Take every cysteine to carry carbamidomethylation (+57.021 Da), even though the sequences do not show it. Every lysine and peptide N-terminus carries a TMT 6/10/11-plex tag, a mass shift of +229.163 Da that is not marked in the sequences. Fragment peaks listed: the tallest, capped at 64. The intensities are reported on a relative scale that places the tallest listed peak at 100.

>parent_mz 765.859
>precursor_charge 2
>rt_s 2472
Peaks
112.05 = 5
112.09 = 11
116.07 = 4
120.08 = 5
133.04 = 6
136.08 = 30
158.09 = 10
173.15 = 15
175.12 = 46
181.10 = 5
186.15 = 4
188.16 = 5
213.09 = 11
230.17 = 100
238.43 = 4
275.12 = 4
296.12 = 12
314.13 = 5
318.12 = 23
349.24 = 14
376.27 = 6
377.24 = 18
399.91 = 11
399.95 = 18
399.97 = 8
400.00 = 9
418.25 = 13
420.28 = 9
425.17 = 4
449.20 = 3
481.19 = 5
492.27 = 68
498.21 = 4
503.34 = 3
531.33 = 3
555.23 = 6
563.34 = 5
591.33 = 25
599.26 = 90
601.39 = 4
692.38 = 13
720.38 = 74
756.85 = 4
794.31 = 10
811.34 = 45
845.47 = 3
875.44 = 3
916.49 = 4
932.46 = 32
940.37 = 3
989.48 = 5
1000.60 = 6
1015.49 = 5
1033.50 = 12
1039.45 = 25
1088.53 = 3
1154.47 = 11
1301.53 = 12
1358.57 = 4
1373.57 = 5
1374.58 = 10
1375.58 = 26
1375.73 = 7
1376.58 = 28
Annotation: y_1 +R = 175.12, y_3 +YC = 498.21, y_4 +T = 599.26, y_6 +PD = 811.34, y_8 +VE = 1039.45, y_9 +D = 1154.47, b_1 +F = 377.24, b_2 +D = 492.27, b_3 +V = 591.33, b_4 +E = 720.38, b_6 +PD = 932.46, b_7 +T = 1033.50, y_1-17 = 158.09, y_2-17 = 318.12, y_3-17 = 481.19, y_6-17 = 794.31, b_7-18 = 1015.49, a_1 = 349.24, a_3 = 563.34, a_4 = 692.38, parent-18^2+ = 756.85, int. PD = 213.09, int. PDT-18 = 296.12, int. PDT = 314.13, R-17 immonium = 112.09, F immonium = 120.08, C(cam) immonium = 133.04, Y immonium = 136.08, tag ion = 230.17
Ranking:
  FDVEPDTYCR | confident
Mods: only the fixed ones | Formula: C64[13C]4H100N15[15N]O22S | Monoisotopic mass: 1529.7023 Da | Explained intensity: 73% | Source protein: Procollagen C-endopeptidase enhancer 1 (Pcolce, O08628) | Species: Rattus norvegicus | Residues the ladder does not order: P5-D6, Y8-C9

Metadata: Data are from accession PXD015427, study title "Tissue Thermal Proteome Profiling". Organism: Rattus norvegicus. Protease for the digest: trypsin. Recorded with HCD fragmentation (instrument: Q Exactive).